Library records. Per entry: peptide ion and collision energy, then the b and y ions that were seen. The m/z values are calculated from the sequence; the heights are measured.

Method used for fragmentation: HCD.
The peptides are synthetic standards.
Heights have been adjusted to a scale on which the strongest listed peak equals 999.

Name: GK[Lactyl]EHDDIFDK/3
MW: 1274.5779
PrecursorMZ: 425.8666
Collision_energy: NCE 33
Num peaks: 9
147.113 999 y(1)
258.145 64 b(2)
262.140 477 y(2)
409.208 321 y(3)
445.206 80 y(7)^2
637.319 80 y(5)
752.346 119 y(6)
754.300 135 b(6)
867.384 88 b(7)

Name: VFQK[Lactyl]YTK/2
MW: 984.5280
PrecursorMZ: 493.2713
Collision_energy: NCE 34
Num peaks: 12
147.113 249 y(1)
247.144 171 b(2)
248.160 268 y(2)
370.203 30 y(5)^2
375.203 55 b(3)
411.224 430 y(3)
420.219 26 b(6)^2
443.737 138 y(6)^2
575.319 25 b(4)
611.340 676 y(4)
739.398 865 y(5)
886.467 999 y(6)

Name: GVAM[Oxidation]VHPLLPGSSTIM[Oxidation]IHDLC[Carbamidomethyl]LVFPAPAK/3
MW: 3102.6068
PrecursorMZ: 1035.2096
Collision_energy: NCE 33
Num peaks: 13
147.113 311 y(1)
218.150 130 y(2)
228.134 198 b(3)
315.203 999 y(3)
375.170 134 b(4)
386.240 131 y(4)
474.238 110 b(5)
483.293 518 y(5)
611.297 433 b(6)
630.361 320 y(6)
821.434 118 b(8)
934.518 287 b(9)
1476.788 155 b(15)

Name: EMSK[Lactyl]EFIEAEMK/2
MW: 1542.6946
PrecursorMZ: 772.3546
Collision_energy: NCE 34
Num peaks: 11
147.113 393 y(1)
261.090 999 b(2)
278.153 420 y(2)
407.196 152 y(3)
478.233 444 y(4)
607.276 458 y(5)
720.360 334 y(6)
867.428 821 y(7)
996.471 765 y(8)
1196.587 154 y(9)
1283.619 352 y(10)

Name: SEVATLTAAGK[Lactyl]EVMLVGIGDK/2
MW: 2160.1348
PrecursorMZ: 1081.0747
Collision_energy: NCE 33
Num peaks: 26
147.113 232 y(1)
217.082 459 b(2)
262.140 52 y(2)
316.150 515 b(3)
319.161 549 y(3)
387.187 332 b(4)
432.245 182 y(4)
488.235 114 b(5)
489.267 999 y(5)
588.335 487 y(6)
601.319 56 b(6)
701.419 428 y(7)
702.367 69 b(7)
730.395 98 y(14)^2
773.404 53 b(8)
832.460 363 y(8)
901.463 58 b(10)
931.528 232 y(9)
1060.571 371 y(10)
1260.687 155 y(11)
1317.708 673 y(12)
1388.745 501 y(13)
1459.782 351 y(14)
1560.830 546 y(15)
1673.914 120 y(16)
1774.962 68 y(17)

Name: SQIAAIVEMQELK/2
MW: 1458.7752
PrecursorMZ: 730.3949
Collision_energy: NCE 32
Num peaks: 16
147.113 94 y(1)
216.098 999 b(2)
260.197 42 y(2)
329.182 197 b(3)
389.239 45 y(3)
400.219 74 b(4)
471.256 52 b(5)
517.298 52 y(4)
584.340 48 b(6)
648.339 123 y(5)
777.381 160 y(6)
876.450 187 y(7)
989.534 209 y(8)
1060.571 149 y(9)
1131.608 353 y(10)
1244.692 142 y(11)

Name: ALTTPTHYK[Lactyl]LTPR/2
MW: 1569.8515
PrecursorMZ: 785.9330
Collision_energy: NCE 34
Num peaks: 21
175.119 156 y(1)
185.128 216 b(2)
272.172 121 y(2)
286.176 109 b(3)
373.219 68 y(3)
486.303 61 y(4)
493.775 195 y(7)^2
544.298 80 y(8)^2
592.825 392 y(9)^2
643.349 131 y(10)^2
686.420 143 y(5)
693.872 82 y(11)^2
722.383 20 b(7)
750.414 24 y(12)^2
849.483 304 y(6)
986.542 210 y(7)
1085.563 44 b(9)
1087.589 134 y(8)
1184.642 999 y(9)
1285.690 129 y(10)
1386.738 163 y(11)

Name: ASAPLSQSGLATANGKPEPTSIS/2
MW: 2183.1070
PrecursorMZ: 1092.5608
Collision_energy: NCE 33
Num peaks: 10
504.266 999 y(5)
730.362 631 y(7)
915.478 423 y(9)
1029.521 413 y(10)
1100.558 446 y(11)
1201.606 498 y(12)
1272.643 570 y(13)
1442.749 199 y(15)
1529.781 469 y(16)
1744.871 312 y(18)

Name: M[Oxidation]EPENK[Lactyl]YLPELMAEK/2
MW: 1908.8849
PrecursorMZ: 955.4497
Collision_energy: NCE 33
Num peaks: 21
147.113 107 y(1)
276.155 61 y(2)
277.085 110 b(2)
347.193 160 y(3)
374.138 23 b(3)
478.233 186 y(4)
503.181 27 b(4)
591.317 135 y(5)
617.224 40 b(5)
660.295 11 b(10)^2
720.360 27 y(6)
817.340 44 b(6)
817.411 999 y(13)^2
817.412 999 y(7)
930.496 253 y(8)
980.403 20 b(7)
1093.560 233 y(9)
1293.676 79 y(10)
1407.719 79 y(11)
1536.761 29 y(12)
1633.814 65 y(13)

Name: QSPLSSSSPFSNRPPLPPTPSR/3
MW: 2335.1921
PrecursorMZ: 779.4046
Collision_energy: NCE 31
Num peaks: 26
175.119 490 y(1)
180.106 12 y(3)^2
216.098 261 b(2)
327.682 99 y(6)^2
426.235 27 b(4)
460.251 46 y(4)
481.277 95 y(9)^2
557.304 8 y(5)
559.327 40 y(10)^2
654.357 159 y(6)
659.865 49 y(12)^2
733.399 64 y(13)^2
781.926 308 y(14)^2
785.386 33 b(15)^2
825.442 308 y(15)^2
864.494 33 y(8)
868.958 136 y(16)^2
890.455 55 b(17)^2
912.474 509 y(17)^2
938.981 28 b(18)^2
955.990 999 y(18)^2
961.547 119 y(9)
1012.532 191 y(19)^2
1018.484 9 b(10)
1061.058 634 y(20)^2
1104.574 89 y(21)^2

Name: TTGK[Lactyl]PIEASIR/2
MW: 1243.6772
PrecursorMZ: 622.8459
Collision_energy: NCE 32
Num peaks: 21
203.103 135 b(2)
260.124 15 b(3)
288.203 5 y(2)
344.703 1 y(6)^2
375.235 18 y(3)
393.229 94 y(7)^2
400.213 1 b(7)^2
446.272 63 y(4)
460.240 97 b(4)
493.287 36 y(8)^2
521.798 3 y(9)^2
557.293 8 b(5)
572.322 3 y(10)^2
575.315 61 y(5)
670.377 3 b(6)
688.399 34 y(6)
785.452 999 y(7)
957.489 1 b(9)
985.568 23 y(8)
1042.589 136 y(9)
1143.637 5 y(10)